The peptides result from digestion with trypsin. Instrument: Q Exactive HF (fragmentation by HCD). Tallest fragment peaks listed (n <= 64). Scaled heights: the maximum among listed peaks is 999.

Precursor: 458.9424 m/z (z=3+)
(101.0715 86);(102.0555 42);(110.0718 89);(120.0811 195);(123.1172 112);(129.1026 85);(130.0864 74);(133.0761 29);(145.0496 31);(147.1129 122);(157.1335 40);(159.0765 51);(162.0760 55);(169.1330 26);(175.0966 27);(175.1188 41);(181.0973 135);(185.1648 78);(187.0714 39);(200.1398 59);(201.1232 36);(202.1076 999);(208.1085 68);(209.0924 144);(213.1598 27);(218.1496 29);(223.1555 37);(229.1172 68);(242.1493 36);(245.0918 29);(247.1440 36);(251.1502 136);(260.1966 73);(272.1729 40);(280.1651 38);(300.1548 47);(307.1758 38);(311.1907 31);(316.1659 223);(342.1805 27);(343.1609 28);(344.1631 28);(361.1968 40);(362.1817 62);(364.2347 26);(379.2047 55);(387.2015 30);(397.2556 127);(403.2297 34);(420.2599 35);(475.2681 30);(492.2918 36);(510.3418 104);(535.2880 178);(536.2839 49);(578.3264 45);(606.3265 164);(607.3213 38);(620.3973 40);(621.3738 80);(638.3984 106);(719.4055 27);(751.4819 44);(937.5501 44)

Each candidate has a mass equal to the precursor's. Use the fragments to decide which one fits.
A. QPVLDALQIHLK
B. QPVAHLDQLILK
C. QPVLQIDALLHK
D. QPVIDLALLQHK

A
Ion matches (b and y): 7 for A, 2 for B, 4 for C and 3 for D.

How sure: 0.99
Fragment assignments: 535.2880 = b5-H2O, 606.3265 = b6-H2O, 209.0924 = b2-NH3, 397.2556 = y3, 147.1129 = y1, 638.3984 = y5, 510.3418 = y4, 110.0718 = immonium H, 101.0715 = a1, 129.1026 = y1-H2O, 621.3738 = y5-NH3, 130.0864 = y1-NH3, 260.1966 = y2, 208.1085 = b2-H2O, 300.1548 = internal-LDA, 751.4819 = y6, 937.5501 = y8, 307.1758 = b3-H2O, 492.2918 = internal-LQIH, 420.2599 = b4-H2O, 311.1907 = y5-NH3++, 719.4055 = b7-H2O, 364.2347 = internal-IHL